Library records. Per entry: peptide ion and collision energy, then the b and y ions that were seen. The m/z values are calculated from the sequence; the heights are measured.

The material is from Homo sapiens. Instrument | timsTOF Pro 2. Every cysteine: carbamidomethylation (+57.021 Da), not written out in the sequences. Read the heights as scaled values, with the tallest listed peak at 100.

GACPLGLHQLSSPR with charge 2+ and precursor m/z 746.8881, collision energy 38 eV
272.172 21 y2
289.096 68 b3
359.204 100 y3
386.149 43 b4
446.236 41 y4
499.233 73 b5
556.255 95 b6
559.320 23 y5
669.339 52 b7
687.378 43 y6
806.398 66 b8
824.437 95 y7
937.521 20 y8
994.543 41 y9
1107.627 43 y10
1134.572 21 b11
1204.680 50 y11
1221.604 18 b12

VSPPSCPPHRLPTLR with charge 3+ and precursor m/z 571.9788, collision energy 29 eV
284.160 29 b3
486.303 26 y4
495.304 32 y8 2+
543.830 28 y9 2+
599.388 23 y5
623.846 23 y10 2+
667.362 100 y11 2+
715.888 70 y12 2+
764.414 16 y13 2+
1228.625 7 b11

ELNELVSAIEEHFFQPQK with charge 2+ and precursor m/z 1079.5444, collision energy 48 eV
275.171 25 y2
357.177 37 b3
372.224 100 y3
486.219 34 b4
500.283 28 y4
599.304 29 b5
647.351 34 y5
698.372 21 b6
785.404 37 b7
794.420 45 y6
856.441 35 b8
931.478 10 y7
969.525 16 b9
1060.521 5 y8
1098.568 5 b10
1189.564 21 y9
1302.648 42 y10
1364.669 7 b12
1373.685 25 y11
1460.717 23 y12
1511.738 19 b13
1559.785 11 y13
1658.806 37 b14
1672.869 10 y14

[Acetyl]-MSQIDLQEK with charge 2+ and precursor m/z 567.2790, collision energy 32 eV
389.149 100 b3
502.233 61 b4
517.298 61 y4
617.260 62 b5
632.325 72 y5
745.409 13 y6
987.445 19 b8

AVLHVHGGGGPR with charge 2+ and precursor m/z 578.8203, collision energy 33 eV
421.256 100 b4
443.236 17 y5
500.258 65 y6
637.316 83 y7
736.385 68 y8
885.469 18 b10
982.522 49 b11

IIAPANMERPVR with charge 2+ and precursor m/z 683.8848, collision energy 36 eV
227.175 38 b2
298.213 32 b3
371.240 62 y3
527.341 69 y4
711.386 62 b7
787.424 100 y6
840.428 73 b8
972.504 69 y8
996.530 74 b9
1069.557 14 y9
1140.594 26 y10
1192.651 42 b11

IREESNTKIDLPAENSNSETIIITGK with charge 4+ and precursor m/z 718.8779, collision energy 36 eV
305.182 100 y3
418.266 24 y4
479.751 48 b8 2+
481.282 79 y9 2+
531.350 32 y5
536.293 88 b9 2+
593.807 67 b10 2+
615.310 32 b5
644.434 81 y6
650.349 53 b11 2+
698.875 78 b12 2+
729.353 83 b6
734.394 46 b13 2+
745.482 59 y7
798.915 46 b14 2+
830.400 58 b7
855.936 80 b15 2+
874.524 49 y8
958.495 29 b8
961.556 43 y9
1072.576 13 y20 2+
1075.599 60 y10
1162.631 12 y11
1237.635 25 y23 2+
1284.661 45 b23 2+
1299.690 23 b11

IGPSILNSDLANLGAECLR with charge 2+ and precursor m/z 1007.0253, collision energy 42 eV
288.203 11 y2
355.198 57 b4
448.234 58 y3
468.282 100 b5
577.276 56 y4
581.366 38 b6
648.313 26 y5
695.409 37 b7
705.335 78 y6
818.419 55 y7
897.468 57 b9
932.462 49 y8
1003.499 11 y9
1010.552 28 b10
1081.589 25 b11
1116.583 43 y10
1195.632 39 b12
1231.610 48 y11
1308.716 74 b13
1318.642 52 y12
1432.685 48 y13
1436.774 11 b15
1545.769 88 y14
1565.817 27 b16
1658.853 36 y15

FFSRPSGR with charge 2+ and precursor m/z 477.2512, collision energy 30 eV
295.144 8 b2
319.172 14 y3
382.176 41 b3
416.225 100 y4
538.277 21 b4
659.358 14 y6
722.362 72 b6
779.383 34 b7

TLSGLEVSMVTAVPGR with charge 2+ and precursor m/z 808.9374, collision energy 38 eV
215.139 41 b2
302.171 39 b3
329.193 94 y3
359.193 23 b4
428.262 59 y4
472.277 45 b5
499.299 33 y5
600.346 100 y6
601.319 57 b6
699.415 48 y7
700.388 30 b7
787.420 21 b8
830.455 51 y8
917.487 85 y9
918.460 23 b9
1016.556 57 y10
1017.529 22 b10
1118.576 13 b11
1145.598 31 y11
1189.613 41 b12
1315.704 50 y13
1402.736 26 y14